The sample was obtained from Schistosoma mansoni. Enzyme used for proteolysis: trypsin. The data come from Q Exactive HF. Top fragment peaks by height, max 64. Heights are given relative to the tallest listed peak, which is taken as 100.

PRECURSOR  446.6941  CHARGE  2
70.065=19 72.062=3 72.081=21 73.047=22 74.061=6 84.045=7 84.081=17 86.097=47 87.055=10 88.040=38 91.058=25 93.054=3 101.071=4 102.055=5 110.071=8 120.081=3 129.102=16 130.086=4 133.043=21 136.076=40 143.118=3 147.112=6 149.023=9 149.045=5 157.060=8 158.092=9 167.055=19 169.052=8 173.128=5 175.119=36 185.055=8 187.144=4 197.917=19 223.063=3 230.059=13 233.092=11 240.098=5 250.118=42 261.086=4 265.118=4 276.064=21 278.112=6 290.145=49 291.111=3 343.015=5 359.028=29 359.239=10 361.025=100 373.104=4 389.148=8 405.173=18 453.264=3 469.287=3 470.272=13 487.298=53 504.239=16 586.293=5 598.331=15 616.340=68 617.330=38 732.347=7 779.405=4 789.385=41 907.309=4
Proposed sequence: C[+57.0215]DLVDDR
Conf.: secure, 99%
Mods: carbamidomethylation on C1; Molecular formula: C34H57N11O15S; Monoisotopic mass: 891.3756 Da; Precursor mass error: -2.2 ppm; Bonds covered: 6 of 6; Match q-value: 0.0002; Protein match: Ras-related protein Rab-3 (A0A5K4FFP1); Location: 130-136
Ion assignments: 72.081 immonium V; 86.097 immonium L/I; 88.040 immonium D; 133.043 a1; 158.092 y1-NH3; 175.119 y1; 276.064 b2; 290.145 y2; 389.148 b3; 405.173 y3; 504.239 y4; 617.330 y5; 732.347 y6